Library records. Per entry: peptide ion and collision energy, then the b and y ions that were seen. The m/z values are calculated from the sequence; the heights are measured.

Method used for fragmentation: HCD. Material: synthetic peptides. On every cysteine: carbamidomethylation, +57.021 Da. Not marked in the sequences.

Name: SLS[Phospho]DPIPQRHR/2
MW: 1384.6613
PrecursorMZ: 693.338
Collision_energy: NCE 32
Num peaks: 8
175.119 10 y1
201.123 2 b2
312.178 3 y2
347.199 7 y5++
452.267 100 y7++
509.781 3 y8++
693.390 22 y5
903.527 2 y7

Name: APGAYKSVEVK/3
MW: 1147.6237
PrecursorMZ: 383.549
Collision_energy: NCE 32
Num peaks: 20
147.113 74 y1
169.097 14 b2
226.119 77 b3
237.650 2 y4++
246.181 97 y2
281.166 3 y5++
297.156 5 b4
345.213 6 y6++
375.224 31 y3
426.745 22 y7++
462.263 13 y8++
474.292 26 y4
490.774 75 y9++
539.301 31 y10++
561.324 100 y5
588.314 6 b6
689.419 44 y6
852.483 25 y7
923.520 6 y8
980.541 18 y9

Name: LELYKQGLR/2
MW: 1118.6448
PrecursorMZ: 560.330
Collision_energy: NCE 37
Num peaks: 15
175.119 18 y1
243.134 100 b2
288.203 2 y2
301.193 12 y5++
345.224 21 y3
356.218 13 b3
382.724 17 y6++
439.266 17 y7++
473.283 54 y4
503.788 13 y8++
601.378 79 y5
764.441 90 y6
775.435 1 b6
877.525 72 y7
1006.568 19 y8

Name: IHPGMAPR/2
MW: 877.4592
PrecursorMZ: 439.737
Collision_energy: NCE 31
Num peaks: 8
175.119 1 y1
251.150 36 b2
272.172 1 y2
314.665 6 y6++
383.195 5 y7++
474.249 1 y4
531.271 4 y5
628.324 100 y6

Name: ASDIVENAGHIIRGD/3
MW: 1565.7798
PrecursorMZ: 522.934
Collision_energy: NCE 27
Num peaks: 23
134.045 3 y1
159.076 17 b2
274.103 25 b3
347.167 5 y3
355.701 2 y6++
384.212 2 y7++
387.187 6 b4
419.730 3 y8++
460.251 7 y4
476.752 14 y9++
486.256 2 b5
541.273 35 y10++
573.336 6 y5
590.807 100 y11++
647.349 28 y12++
704.863 50 y13++
710.394 5 y6
748.379 17 y14++
767.416 8 y7
838.453 4 y8
952.496 5 y9
1081.538 4 y10
1180.607 1 y11

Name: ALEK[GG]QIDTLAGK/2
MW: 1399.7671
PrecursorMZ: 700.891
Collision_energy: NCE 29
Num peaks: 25
147.113 17 y1
185.128 54 b2
204.134 76 y2
275.171 74 y3
314.171 11 b3
388.255 21 y4
489.303 42 y5
507.267 3 b8++
544.309 72 y9++
556.309 29 b4
599.327 3 b10++
604.330 75 y6
608.830 54 y10++
665.372 32 y11++
684.367 17 b5
717.414 82 y7
797.452 15 b6
845.473 100 y8
912.479 9 b7
1013.526 13 b8
1087.611 48 y9
1126.610 10 b9
1197.647 11 b10
1216.653 32 y10
1254.669 2 b11

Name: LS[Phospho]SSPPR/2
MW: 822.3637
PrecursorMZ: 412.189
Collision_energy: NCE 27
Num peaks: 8
175.119 21 y1
228.632 12 y4++
272.172 15 y2
281.090 25 b2
369.224 100 y3
456.257 49 y4
543.289 87 y5
710.287 40 y6

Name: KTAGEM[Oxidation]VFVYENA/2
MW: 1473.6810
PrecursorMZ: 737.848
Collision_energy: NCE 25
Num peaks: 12
204.098 40 y2
333.140 14 y3
440.715 5 b8++
490.250 10 b9++
496.204 24 y4
571.781 18 b10++
636.302 15 b11++
733.355 17 b7
880.423 33 b8
979.492 100 b9
1142.555 30 b10
1271.598 27 b11

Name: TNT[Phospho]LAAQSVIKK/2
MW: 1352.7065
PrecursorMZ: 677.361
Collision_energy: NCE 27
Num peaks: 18
147.113 12 y1
216.098 29 b2
275.208 20 y2
388.292 12 y3
397.112 20 b3
479.308 5 y9++
487.360 4 y4
510.196 8 b4
569.815 6 y10++
574.392 14 y5
581.233 10 b5
626.837 13 y11++
702.451 18 y6
773.488 69 y7
844.525 100 y8
957.609 33 y9
1079.513 4 b10
1138.623 5 y10

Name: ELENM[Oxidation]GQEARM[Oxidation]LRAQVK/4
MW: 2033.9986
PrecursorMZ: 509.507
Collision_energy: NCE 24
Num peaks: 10
147.113 1 y1
243.134 5 b2
363.550 3 y9+++
406.564 4 y10+++
468.258 63 y12+++
517.269 34 y13+++
555.284 100 y14+++
598.298 76 y15+++
635.993 4 y16+++
701.883 2 y12++

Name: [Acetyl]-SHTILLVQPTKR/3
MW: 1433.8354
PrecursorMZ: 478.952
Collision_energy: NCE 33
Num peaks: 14
175.119 32 y1
251.161 16 y4++
267.109 6 b2
303.214 3 y2
368.156 23 b3
404.262 9 y3
481.241 38 b4
501.314 100 y4
594.325 72 b5
629.373 28 y5
707.409 30 b6
728.441 11 y6
806.477 3 b7
841.525 3 y7